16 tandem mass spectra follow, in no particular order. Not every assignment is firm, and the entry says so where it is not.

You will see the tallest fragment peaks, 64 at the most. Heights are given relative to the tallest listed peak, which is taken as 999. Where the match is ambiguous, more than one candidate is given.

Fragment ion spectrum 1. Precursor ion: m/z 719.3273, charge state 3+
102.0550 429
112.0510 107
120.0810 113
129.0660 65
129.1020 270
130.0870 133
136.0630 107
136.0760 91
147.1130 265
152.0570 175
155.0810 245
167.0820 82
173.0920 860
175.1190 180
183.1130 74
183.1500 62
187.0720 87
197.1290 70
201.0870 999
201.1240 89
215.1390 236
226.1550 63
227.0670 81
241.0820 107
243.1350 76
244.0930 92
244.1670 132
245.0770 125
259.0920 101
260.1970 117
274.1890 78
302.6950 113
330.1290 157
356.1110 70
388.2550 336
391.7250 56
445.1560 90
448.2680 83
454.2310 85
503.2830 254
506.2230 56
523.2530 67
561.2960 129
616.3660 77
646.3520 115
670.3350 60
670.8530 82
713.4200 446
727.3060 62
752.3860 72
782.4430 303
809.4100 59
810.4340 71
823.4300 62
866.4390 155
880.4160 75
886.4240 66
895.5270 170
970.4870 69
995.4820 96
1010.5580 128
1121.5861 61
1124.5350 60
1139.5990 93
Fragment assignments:
ion	m/z
y(1)	147.1130
y(2)	244.1670
y(5)	503.2830
y(7)	727.3060
b(2)	243.1350
b(8)	970.4870
y(1)-H2O	129.1020
y(1)-NH3	130.0870
y(2)-H2O	226.1550
y(10)-H3PO4	886.4240
b(7)-H2O	823.4300
a(1)	102.0550
a(2)	215.1390
ID: EIERLEAEEAGEAS(ph)GSATPK as its M+2 isotope
Match confidence: 80%
Not ruled out: EIERLEAEEAGEASGS(ph)ATPK as its M+2 isotope, 5%; EIERLEAEEAGEASGSAT(ph)PK as its M+2 isotope, 5%
The site of the modification is ambiguous.
Precursor neutral mass: 2154.960 Da (M+2 peak)

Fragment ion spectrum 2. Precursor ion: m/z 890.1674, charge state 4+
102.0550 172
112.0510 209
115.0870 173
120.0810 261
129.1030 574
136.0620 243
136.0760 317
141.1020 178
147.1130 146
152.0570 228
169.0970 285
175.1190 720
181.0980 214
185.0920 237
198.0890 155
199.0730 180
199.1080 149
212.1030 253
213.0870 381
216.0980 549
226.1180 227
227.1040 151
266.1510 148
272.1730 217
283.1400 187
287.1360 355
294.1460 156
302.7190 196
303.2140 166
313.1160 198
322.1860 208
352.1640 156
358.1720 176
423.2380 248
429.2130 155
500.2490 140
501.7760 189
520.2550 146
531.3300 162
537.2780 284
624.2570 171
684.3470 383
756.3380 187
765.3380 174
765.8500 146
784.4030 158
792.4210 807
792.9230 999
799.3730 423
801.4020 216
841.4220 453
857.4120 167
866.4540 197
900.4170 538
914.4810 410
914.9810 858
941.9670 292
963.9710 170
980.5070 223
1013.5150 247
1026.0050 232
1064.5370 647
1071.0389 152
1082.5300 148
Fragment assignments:
ion	m/z
y(1)	175.1190
y(2)	303.2140
y(4)	531.3300
y(9)	1064.5370
y(17)++	941.9670
y(19)++	1026.0050
y(19)+++	684.3470
b(2)	216.0980
b(3)	287.1360
b(4)	358.1720
b(5)	429.2130
b(6)	500.2490
b(2)-H2O	198.0890
b(2)-NH3	199.0730
int. PAP	266.1510
int. APN	283.1400
imm(E)	102.0550
imm(Y)	136.0760
ID: SQAAAASGASS(ph)PAPNASPAPASSAYNKPYTGDVEKR as its M+1 isotope
Match confidence: 40%
Not ruled out: SQAAAASGASSPAPNAS(ph)PAPASSAYNKPYTGDVEKR as its M+1 isotope, 35%; SQAAAASGAS(ph)SPAPNASPAPASSAYNKPYTGDVEKR as its M+1 isotope, 10%
The site of the modification is ambiguous.
Precursor neutral mass: 3556.640 Da (M+1 peak)

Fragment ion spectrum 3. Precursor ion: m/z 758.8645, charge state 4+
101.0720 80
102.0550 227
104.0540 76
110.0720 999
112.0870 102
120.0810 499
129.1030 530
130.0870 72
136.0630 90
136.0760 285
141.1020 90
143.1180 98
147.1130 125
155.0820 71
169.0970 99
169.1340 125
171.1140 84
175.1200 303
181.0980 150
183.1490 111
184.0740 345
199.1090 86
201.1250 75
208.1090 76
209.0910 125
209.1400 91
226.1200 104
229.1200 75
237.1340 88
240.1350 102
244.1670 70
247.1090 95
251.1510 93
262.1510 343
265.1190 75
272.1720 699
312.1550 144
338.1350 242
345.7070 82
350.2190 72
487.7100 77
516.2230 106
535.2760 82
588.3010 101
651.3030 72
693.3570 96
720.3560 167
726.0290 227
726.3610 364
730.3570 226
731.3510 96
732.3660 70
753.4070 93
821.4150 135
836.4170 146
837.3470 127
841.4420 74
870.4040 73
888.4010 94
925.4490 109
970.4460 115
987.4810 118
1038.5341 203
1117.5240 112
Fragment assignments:
ion	m/z
y(1)	175.1200
y(2)	262.1510
y(8)	970.4460
y(9)	1117.5240
y(12)++	731.3510
y(14)++	836.4170
b(2)-NH3	199.1090
b(7)-H3PO4	753.4070
int. PVD	312.1550
imm(Q)	101.0720
imm(E)	102.0550
imm(R-NH3)	112.0870
imm(F)	120.0810
imm(Y)	136.0760
ID: KSRPQSS(ph)PTPVDPLSEKFSETYLDSR as its M+1 isotope
Match confidence: 45%
Not ruled out: KSRPQSSPT(ph)PVDPLSEKFSETYLDSR as its M+1 isotope, 25%; KSRPQS(ph)SPTPVDPLSEKFSETYLDSR as its M+1 isotope, 10%; KS(ph)RPQSSPTPVDPLSEKFSETYLDSR as its M+1 isotope, 5%
The site of the modification is ambiguous.
Precursor neutral mass: 3031.429 Da (M+1 peak)

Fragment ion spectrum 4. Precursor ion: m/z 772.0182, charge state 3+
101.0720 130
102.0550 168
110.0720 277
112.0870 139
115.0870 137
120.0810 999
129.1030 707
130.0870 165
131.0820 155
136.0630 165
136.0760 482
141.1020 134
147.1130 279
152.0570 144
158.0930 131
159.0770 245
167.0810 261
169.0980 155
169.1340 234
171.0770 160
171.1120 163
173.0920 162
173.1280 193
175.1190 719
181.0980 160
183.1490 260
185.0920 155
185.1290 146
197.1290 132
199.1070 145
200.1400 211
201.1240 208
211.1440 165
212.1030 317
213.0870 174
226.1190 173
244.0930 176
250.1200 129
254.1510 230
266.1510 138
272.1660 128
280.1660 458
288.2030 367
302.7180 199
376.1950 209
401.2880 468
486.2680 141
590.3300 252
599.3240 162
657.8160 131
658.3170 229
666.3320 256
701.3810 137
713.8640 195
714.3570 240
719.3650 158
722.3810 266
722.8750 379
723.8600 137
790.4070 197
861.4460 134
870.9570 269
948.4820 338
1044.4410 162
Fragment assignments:
ion	m/z
y(1)	175.1190
y(3)	376.1950
y(5)	590.3300
y(6)	719.3650
y(7)	790.4070
y(8)	861.4460
y(9)	948.4820
b(2)	159.0770
y(1)-NH3	158.0930
b(3)-H2O	212.1030
a(2)	131.0820
imm(E)	102.0550
imm(R-NH3)	112.0870
imm(Y)	136.0760
ID: GTATYYSIMS(ph)PISAAETISNR as its M+1 isotope
Match confidence: 50%
Not ruled out: GTATYY(ph)SIMSPISAAETISNR as its M+1 isotope, 10%; GTATYYS(ph)IMSPISAAETISNR as its M+1 isotope, 10%; GTATY(ph)YSIMSPISAAETISNR as its M+1 isotope, 5%
The site of the modification is ambiguous.
Precursor neutral mass: 2313.033 Da (M+1 peak)

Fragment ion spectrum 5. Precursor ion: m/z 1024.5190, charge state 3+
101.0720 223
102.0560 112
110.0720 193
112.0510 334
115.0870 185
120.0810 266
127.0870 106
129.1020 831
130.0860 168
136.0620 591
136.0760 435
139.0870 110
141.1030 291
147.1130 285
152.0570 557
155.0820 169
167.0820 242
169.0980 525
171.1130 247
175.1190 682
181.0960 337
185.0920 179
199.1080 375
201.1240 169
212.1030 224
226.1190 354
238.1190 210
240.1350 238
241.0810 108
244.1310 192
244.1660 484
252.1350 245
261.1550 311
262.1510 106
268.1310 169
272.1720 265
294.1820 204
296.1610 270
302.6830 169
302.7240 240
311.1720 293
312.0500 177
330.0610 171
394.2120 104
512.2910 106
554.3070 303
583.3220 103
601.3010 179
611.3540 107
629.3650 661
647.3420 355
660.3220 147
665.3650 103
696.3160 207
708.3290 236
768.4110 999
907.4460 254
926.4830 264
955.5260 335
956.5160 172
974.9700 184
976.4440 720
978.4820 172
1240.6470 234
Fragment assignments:
ion	m/z
y(1)	147.1130
y(2)	261.1550
y(6)	629.3650
y(9)	955.5260
y(12)	1240.6470
y(15)++	768.4110
y(1)-H2O	129.1020
y(1)-NH3	130.0860
y(2)-NH3	244.1310
y(6)-H2O	611.3540
b(3)-H3PO4	268.1310
imm(Q)	101.0720
ID: ST(ph)PTLTTAPAAAVTTAPPTPSTPTQPASLNK as its M+1 isotope
Match confidence: 15%
Not ruled out: STPTLT(ph)TAPAAAVTTAPPTPSTPTQPASLNK as its M+1 isotope, 10%; STPTLTT(ph)APAAAVTTAPPTPSTPTQPASLNK as its M+1 isotope, 10%; STPT(ph)LTTAPAAAVTTAPPTPSTPTQPASLNK as its M+1 isotope, 10%
The site of the modification is ambiguous.
Precursor neutral mass: 3070.535 Da (M+1 peak)

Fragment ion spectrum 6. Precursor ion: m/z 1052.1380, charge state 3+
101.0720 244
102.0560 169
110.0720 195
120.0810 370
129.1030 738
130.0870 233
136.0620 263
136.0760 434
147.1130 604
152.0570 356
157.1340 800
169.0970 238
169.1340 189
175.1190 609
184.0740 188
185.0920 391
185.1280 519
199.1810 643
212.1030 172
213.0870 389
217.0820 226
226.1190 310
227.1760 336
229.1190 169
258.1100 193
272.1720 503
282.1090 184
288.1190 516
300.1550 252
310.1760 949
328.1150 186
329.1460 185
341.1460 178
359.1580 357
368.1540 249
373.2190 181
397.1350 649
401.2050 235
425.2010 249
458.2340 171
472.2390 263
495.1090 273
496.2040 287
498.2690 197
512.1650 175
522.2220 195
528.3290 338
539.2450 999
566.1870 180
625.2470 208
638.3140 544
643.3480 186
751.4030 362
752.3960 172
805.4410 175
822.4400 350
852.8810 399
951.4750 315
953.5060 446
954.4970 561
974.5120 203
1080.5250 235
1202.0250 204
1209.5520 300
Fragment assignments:
ion	m/z
y(1)	147.1130
y(4)	528.3290
y(5)	643.3480
y(8)	974.5120
b(2)	227.1760
y(1)-H2O	129.1030
y(1)-NH3	130.0870
b(8)-H2O	751.4030
a(2)	199.1810
imm(Q)	101.0720
imm(E)	102.0560
ID: LLTDAAPSDDEDEGDLT(ph)QNVAM(ox)IDRPQK as its M+1 isotope
Match confidence: 40%
Not ruled out: LLTDAAPS(ph)DDEDEGDLTQNVAM(ox)IDRPQK as its M+1 isotope, 15%; LLT(ph)DAAPSDDEDEGDLTQNVAM(ox)IDRPQK as its M+1 isotope, 5%
The site of the modification is ambiguous.
Precursor neutral mass: 3153.392 Da (M+1 peak)

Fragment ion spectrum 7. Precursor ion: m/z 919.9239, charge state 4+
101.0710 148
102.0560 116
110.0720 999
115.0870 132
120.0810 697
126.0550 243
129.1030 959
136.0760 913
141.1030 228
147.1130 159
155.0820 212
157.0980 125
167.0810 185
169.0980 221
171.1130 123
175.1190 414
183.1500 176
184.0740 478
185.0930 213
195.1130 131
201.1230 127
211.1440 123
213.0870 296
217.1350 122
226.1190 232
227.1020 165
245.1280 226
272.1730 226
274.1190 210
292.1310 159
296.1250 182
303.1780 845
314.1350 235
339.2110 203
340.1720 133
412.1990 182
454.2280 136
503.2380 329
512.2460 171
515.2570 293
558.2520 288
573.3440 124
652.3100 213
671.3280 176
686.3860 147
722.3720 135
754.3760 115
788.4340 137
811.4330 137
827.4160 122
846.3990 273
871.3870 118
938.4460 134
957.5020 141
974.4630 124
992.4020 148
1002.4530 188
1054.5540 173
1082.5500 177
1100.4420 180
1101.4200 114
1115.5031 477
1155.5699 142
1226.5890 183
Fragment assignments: nothing assigned
ID: unknown
Precursor neutral mass: 3675.666 Da

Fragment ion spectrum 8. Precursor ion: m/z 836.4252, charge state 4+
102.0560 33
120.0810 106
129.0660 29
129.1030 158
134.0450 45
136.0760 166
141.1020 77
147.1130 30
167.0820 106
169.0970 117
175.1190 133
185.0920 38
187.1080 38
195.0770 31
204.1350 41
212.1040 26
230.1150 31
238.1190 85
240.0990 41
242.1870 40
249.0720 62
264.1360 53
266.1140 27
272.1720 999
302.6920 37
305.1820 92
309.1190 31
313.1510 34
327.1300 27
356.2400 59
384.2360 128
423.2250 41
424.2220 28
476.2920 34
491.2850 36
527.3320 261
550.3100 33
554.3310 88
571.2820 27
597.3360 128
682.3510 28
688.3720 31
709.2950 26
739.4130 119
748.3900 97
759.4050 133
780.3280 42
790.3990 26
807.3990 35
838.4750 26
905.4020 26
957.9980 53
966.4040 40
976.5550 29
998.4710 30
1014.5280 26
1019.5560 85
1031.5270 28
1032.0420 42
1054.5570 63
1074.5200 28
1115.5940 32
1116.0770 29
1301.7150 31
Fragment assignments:
ion	m/z
y(1)	147.1130
y(2)	204.1350
y(3)	305.1820
y(5)	491.2850
y(10)	1019.5560
y(19)++	957.9980
y(20)++	1031.5270
y(22)++	1115.5940
y(1)-H2O	129.1030
b(7)-H3PO4	688.3720
b(8)-H3PO4	759.4050
b(11)-H3PO4	1014.5280
a(2)	187.1080
imm(E)	102.0560
imm(F)	120.0810
ID: DVS(ph)PPPLAPSAPAFGSVPSRQPSSAEIQSVTGK as its M+1 isotope
Match confidence: 85%
Not ruled out: none close
Mods: phosphorylation on S3
Molecular formula: C143H230N39O51P
Calculated mass: 3340.6341 Da
Bonds covered: 8 of 32
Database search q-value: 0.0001
Precursor neutral mass: 3341.672 Da (M+1 peak)

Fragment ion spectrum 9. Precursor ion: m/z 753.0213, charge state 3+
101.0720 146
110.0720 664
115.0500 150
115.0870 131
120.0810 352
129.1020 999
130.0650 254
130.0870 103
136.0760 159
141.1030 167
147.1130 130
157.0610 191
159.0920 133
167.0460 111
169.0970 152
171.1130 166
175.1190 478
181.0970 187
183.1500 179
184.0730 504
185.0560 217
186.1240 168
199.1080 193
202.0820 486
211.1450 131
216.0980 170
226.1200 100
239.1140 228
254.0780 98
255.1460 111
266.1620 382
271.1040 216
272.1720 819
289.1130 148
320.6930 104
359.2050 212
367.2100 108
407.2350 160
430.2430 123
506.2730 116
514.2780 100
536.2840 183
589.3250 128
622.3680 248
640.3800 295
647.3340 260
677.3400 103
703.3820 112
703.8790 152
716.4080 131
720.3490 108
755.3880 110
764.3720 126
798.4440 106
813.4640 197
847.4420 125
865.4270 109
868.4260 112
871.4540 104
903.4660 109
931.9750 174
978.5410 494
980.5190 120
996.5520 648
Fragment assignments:
ion	m/z
y(1)	175.1190
y(2)	272.1720
y(3)	359.2050
y(4)	430.2430
y(6)	640.3800
y(6)++	320.6930
y(8)	798.4440
y(10)	996.5520
b(2)	202.0820
b(3)	289.1130
y(2)-NH3	255.1460
y(6)-H2O	622.3680
y(10)-H2O	978.5410
y(16)-H3PO4++	871.4540
b(2)-H2O	184.0730
b(2)-NH3	185.0560
b(3)-H2O	271.1040
int. PT-CO	171.1130
int. PT-H2O	181.0970
int. PL-CO	183.1500
int. PT	199.1080
int. PL	211.1450
int. SQ	216.0980
int. TH	239.1140
int. HK	266.1620
int. THK	367.2100
int. FTHK	514.2780
imm(Q)	101.0720
imm(H)	110.0720
imm(F)	120.0810
imm(Y)	136.0760
ID: SNSQS(ph)YFTHKPTGTPLASPR as its M+1 isotope
Match confidence: 60%
Not ruled out: SNSQSYFT(ph)HKPTGTPLASPR as its M+1 isotope, 30%; SNSQSYFTHKPT(ph)GTPLASPR as its M+1 isotope, 5%
The site of the modification is ambiguous.
Precursor neutral mass: 2256.042 Da (M+1 peak)

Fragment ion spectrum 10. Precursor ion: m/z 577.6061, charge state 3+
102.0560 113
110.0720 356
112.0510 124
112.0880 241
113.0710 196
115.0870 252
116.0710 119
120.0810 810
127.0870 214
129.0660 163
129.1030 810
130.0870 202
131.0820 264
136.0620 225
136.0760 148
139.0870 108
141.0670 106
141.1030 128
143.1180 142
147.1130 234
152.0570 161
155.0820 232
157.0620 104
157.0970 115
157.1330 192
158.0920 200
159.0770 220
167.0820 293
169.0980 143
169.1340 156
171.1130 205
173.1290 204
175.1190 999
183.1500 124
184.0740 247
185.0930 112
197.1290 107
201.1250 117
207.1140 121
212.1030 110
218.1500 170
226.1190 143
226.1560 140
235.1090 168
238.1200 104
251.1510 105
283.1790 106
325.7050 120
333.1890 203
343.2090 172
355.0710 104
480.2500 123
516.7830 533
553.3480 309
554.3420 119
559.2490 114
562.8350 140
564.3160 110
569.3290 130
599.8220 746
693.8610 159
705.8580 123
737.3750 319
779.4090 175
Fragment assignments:
ion	m/z
y(1)	175.1190
y(7)	779.4090
y(9)++	516.7830
b(2)	159.0770
y(1)-NH3	158.0920
y(11)-H3PO4++	599.8220
y(13)-H3PO4++	693.8610
y(14)-H3PO4++	737.3750
b(2)-H2O	141.0670
a(2)	131.0820
imm(R-NH3)	112.0880
imm(F)	120.0810
ID: ASSSTPS(ph)PRPSSVFSR as its M+1 isotope
Match confidence: 65%
Not ruled out: none close
Precursor neutral mass: 1729.796 Da (M+1 peak)

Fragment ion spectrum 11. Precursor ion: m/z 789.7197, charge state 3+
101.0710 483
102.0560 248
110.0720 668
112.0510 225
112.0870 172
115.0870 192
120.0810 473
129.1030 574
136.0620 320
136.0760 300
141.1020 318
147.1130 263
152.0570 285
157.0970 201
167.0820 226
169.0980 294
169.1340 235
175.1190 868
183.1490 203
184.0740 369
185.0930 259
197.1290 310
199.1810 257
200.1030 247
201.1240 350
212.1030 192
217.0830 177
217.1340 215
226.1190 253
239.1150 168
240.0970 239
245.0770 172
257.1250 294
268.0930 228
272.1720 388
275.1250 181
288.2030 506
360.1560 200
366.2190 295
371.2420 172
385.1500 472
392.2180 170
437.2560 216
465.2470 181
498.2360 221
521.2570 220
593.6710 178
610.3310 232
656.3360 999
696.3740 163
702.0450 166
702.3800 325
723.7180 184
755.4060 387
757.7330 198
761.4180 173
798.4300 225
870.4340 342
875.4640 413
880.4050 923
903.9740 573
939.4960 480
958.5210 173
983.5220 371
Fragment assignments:
ion	m/z
y(1)	147.1130
y(4)	392.2180
y(5)	521.2570
y(8)	880.4050
y(1)-H2O	129.1030
b(2)-H3PO4	167.0820
b(6)-H3PO4	610.3310
imm(Q)	101.0710
imm(E)	102.0560
imm(R-NH3)	112.0870
imm(F)	120.0810
ID: S(ph)PLSRSPLAQQQLPFDEGSTK as its M+1 isotope
Match confidence: 60%
Not ruled out: SPLSRS(ph)PLAQQQLPFDEGSTK as its M+1 isotope, 20%; SPLS(ph)RSPLAQQQLPFDEGSTK as its M+1 isotope, 5%
The site of the modification is ambiguous.
Precursor neutral mass: 2366.137 Da (M+1 peak)

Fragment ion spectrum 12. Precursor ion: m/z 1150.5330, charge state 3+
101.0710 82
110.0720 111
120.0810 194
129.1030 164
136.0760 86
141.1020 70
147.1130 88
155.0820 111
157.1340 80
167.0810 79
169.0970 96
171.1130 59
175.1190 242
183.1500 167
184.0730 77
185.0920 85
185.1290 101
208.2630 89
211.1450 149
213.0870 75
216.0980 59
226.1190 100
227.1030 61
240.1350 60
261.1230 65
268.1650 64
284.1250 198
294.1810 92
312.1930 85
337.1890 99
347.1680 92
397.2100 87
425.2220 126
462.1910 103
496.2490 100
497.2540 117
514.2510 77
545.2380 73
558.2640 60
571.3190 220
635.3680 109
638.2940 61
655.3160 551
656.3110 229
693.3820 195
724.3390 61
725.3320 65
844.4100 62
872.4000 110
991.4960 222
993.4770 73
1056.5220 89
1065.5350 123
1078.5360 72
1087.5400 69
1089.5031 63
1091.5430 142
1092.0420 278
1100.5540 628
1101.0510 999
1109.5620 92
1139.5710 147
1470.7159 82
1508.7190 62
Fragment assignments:
ion	m/z
y(1)	175.1190
y(3)	347.1680
y(5)	558.2640
y(6)	655.3160
y(10)++	545.2380
b(2)	185.1290
b(8)	872.4000
b(11)	1139.5710
b(14)	1470.7159
y(6)-NH3	638.2940
y(7)-H3PO4	724.3390
y(10)-H3PO4	991.4960
y(10)-H3PO4++	496.2490
y(11)-H3PO4	1078.5360
a(2)	157.1340
a(8)	844.4100
int. PGI	268.1650
int. PLT-H2O	294.1810
int. PLT	312.1930
int. PLTSD	514.2510
imm(H)	110.0720
imm(F)	120.0810
imm(Y)	136.0760
ID: IAMANSFHPGIPYAPLTSDTTSSPGLS(ph)PPNGDR as its M+1 isotope
Match confidence: 90%
Not ruled out: none close
Mods: phosphorylation on S27
Molecular formula: C147H227N40O52PS
Calculated mass: 3447.5806 Da
Bonds covered: 9 of 32
Precursor neutral mass: 3448.577 Da (M+1 peak)

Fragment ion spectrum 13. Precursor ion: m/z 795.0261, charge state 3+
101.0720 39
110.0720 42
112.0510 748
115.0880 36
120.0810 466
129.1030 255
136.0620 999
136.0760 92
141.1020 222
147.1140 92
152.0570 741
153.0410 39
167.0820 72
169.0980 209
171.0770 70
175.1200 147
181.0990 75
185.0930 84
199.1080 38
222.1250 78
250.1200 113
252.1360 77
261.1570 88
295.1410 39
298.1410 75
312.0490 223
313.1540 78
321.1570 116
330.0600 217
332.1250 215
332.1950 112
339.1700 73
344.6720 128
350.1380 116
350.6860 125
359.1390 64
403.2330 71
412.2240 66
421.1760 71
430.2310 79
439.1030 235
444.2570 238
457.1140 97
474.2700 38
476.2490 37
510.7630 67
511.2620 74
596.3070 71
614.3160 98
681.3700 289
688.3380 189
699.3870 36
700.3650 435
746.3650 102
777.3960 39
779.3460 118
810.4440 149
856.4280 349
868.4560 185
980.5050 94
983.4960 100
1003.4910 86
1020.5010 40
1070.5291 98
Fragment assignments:
ion	m/z
y(1)	147.1140
y(3)	261.1570
y(4)	332.1950
y(5)	403.2330
y(6)	474.2700
y(8)	700.3650
y(8)++	350.6860
y(10)	868.4560
b(4)	430.2310
b(6)	614.3160
b(8)	810.4440
y(1)-H2O	129.1030
y(11)-H3PO4++	476.2490
b(4)-H2O	412.2240
b(6)-H2O	596.3070
b(10)-H3PO4	980.5050
ID: KAETPSPVST(ph)PAST(ph)PAPEAAAGGK as its M+1 isotope
Match confidence: 50%
Not ruled out: KAETPSPVS(ph)TPAST(ph)PAPEAAAGGK as its M+1 isotope, 20%; KAETPSPVSTPAS(ph)T(ph)PAPEAAAGGK as its M+1 isotope, 15%; KAETPSPVST(ph)PAS(ph)TPAPEAAAGGK as its M+1 isotope, 5%
The site of the modification is ambiguous.
Precursor neutral mass: 2382.056 Da (M+1 peak)

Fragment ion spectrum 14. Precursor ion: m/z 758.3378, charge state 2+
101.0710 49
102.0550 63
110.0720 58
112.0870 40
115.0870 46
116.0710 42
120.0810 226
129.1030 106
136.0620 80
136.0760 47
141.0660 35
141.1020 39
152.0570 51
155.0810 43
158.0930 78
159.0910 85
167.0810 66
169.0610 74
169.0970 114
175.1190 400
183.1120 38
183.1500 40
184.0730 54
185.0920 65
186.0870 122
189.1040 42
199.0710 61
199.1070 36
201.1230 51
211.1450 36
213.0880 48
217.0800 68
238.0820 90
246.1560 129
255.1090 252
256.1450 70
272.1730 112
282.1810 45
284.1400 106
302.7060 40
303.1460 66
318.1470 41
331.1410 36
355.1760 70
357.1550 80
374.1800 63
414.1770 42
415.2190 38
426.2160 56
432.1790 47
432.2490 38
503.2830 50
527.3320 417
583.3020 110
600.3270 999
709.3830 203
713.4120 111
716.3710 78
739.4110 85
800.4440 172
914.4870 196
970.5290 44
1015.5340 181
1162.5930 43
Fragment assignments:
ion	m/z
y(1)	175.1190
y(2)	246.1560
y(5)	600.3270
y(6)	713.4120
y(7)	800.4440
y(8)	914.4870
y(9)	1015.5340
y(10)	1162.5930
b(2)	186.0870
y(5)-NH3	583.3020
b(2)-NH3	169.0610
b(3)-H3PO4	255.1090
a(2)	158.0930
int. PA-CO	141.1020
int. PA	169.0970
int. SI-H2O	183.1120
int. IP-CO	183.1500
int. SI	201.1230
int. IP	211.1450
int. IPA	282.1810
int. PAW	355.1760
int. PAWA	426.2160
imm(R-NH3)	112.0870
imm(F)	120.0810
imm(W)	159.0910
ID: ANS(ph)FTNSIPAWAR as its M+1 isotope
Match confidence: 90%
Not ruled out: none close
Mods: phosphorylation on S3
Molecular formula: C64H96N19O22P
Calculated mass: 1513.6715 Da
Bonds covered: 9 of 12
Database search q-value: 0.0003
Precursor neutral mass: 1514.661 Da (M+1 peak)

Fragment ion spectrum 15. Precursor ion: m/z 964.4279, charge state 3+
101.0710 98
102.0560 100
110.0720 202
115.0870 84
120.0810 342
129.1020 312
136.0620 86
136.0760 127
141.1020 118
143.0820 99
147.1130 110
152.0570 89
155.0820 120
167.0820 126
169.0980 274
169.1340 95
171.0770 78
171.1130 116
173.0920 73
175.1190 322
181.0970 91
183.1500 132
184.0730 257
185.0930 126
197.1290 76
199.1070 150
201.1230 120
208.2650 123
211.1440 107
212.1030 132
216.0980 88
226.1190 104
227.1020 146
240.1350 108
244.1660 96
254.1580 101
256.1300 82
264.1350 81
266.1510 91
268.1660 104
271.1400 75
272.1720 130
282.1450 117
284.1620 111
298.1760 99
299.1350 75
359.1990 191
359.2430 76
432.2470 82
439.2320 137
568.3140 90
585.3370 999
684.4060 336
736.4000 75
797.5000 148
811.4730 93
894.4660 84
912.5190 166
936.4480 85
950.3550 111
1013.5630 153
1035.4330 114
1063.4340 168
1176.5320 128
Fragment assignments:
ion	m/z
y(1)	175.1190
y(3)	359.2430
y(5)	585.3370
y(6)	684.4060
y(7)	797.5000
y(8)	912.5190
y(9)	1013.5630
b(8)	950.3550
b(9)	1063.4340
b(10)	1176.5320
y(5)-NH3	568.3140
y(5)-H2O++	284.1620
int. SGA	216.0980
imm(E)	102.0560
ID: DMDREESSILSGATS(ph)SMTDIVPELAR as its M+1 isotope
Match confidence: 30%
Not ruled out: DMDREESSILSGATSS(ph)MTDIVPELAR as its M+1 isotope, 20%; DMDREESSILSGAT(ph)SSMTDIVPELAR as its M+1 isotope, 20%; DMDREESSILS(ph)GATSSMTDIVPELAR as its M+1 isotope, 15%
The site of the modification is ambiguous.
Precursor neutral mass: 2890.262 Da (M+1 peak)

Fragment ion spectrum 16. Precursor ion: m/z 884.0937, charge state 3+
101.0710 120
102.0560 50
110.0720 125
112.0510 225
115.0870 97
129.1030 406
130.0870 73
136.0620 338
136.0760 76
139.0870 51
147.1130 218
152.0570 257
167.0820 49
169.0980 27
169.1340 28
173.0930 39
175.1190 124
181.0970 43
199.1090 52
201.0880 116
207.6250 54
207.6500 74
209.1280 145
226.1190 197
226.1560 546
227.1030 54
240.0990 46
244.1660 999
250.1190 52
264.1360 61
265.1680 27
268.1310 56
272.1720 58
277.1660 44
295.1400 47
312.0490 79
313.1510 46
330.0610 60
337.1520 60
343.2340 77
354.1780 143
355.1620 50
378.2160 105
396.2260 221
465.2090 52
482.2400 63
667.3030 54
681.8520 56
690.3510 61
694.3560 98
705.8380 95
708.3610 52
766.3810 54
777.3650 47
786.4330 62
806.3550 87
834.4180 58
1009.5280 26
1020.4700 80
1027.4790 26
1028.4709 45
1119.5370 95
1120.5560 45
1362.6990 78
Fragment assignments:
ion	m/z
y(1)	147.1130
y(2)	244.1660
y(3)	343.2340
y(9)	1009.5280
y(12)	1362.6990
y(12)++	681.8520
b(2)	226.1560
b(7)	806.3550
y(1)-H2O	129.1030
y(1)-NH3	130.0870
y(10)-NH3	1120.5560
b(2)-NH3	209.1280
b(4)-H3PO4	396.2260
b(7)-H3PO4	708.3610
int. PSQ-H2O	295.1400
int. PSQ	313.1510
int. QPQ	354.1780
int. QPQQ	482.2400
imm(Q)	101.0710
imm(E)	102.0560
imm(H)	110.0720
ID: KPST(ph)PSQPQQQPQQHELSAEVPK as its M+1 isotope
Match confidence: 55%
Not ruled out: KPS(ph)TPSQPQQQPQQHELSAEVPK as its M+1 isotope, 25%; KPSTPS(ph)QPQQQPQQHELSAEVPK as its M+1 isotope, 10%
The site of the modification is ambiguous.
Precursor neutral mass: 2649.259 Da (M+1 peak)

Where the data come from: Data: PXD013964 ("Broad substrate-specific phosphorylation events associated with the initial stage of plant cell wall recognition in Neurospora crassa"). The biological source of the sample is Neurospora crassa. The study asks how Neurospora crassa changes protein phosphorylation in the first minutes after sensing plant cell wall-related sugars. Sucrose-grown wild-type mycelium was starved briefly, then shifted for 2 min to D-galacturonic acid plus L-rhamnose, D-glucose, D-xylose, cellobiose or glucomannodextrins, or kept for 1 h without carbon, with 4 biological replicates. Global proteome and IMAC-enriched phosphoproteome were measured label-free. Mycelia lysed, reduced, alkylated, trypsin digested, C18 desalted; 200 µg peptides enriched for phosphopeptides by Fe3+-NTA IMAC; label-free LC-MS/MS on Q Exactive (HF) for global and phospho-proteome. The protein sample was treated with trypsin for digestion.